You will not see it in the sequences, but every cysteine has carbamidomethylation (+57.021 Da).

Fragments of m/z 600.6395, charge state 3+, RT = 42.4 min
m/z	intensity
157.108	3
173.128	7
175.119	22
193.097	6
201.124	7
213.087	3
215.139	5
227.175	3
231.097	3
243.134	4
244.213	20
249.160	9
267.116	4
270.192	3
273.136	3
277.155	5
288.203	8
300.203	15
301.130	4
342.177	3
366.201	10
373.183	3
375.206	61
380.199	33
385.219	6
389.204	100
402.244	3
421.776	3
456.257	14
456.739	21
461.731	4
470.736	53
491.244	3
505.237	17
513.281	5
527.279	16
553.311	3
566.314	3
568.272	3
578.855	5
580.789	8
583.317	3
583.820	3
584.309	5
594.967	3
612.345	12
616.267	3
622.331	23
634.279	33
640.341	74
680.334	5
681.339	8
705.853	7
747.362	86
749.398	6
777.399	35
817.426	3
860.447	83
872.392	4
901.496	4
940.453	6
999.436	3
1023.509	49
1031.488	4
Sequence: RVEAPSHYIIEDTNR (prob. 0.99)
PTMs: none | Formula: C77H122N24O26 | Calculated mass: 1798.8962 Da | Mass error: +0.3 ppm | Matched intensity: 74% | Bonds covered: 11 of 14 | Organism: Entamoeba histolytica | Precursor neutral mass: 1798.897 Da
Fragment ions: {"157.108": "y_1-H2O", "175.119": "y_1", "215.139": "internal IE-CO", "227.175": "internal II", "243.134": "internal IE", "273.136": "internal HY-CO", "277.155": "b_5 2+", "301.130": "internal HY", "373.183": "y_3-NH3", "380.199": "b_7-H2O 2+", "385.219": "b_3", "389.204": "b_7 2+", "456.257": "b_4", "461.731": "b_8-H2O 2+", "470.736": "b_8 2+", "505.237": "y_4", "527.279": "b_9 2+", "553.311": "b_5", "580.789": "y_9 2+", "583.820": "b_10 2+", "594.967": "p-NH3 3+", "612.345": "a_6", "616.267": "y_5-H2O", "622.331": "b_6-H2O", "634.279": "y_5", "640.341": "b_6", "705.853": "b_12 2+", "747.362": "y_6", "777.399": "b_7", "860.447": "y_7", "1023.509": "y_8"}

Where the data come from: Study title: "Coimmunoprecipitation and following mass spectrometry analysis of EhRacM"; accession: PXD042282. Organism: Entamoeba histolytica HM-1:IMSS. Protease for the digest: trypsin. Instrument | Orbitrap Fusion Lumos.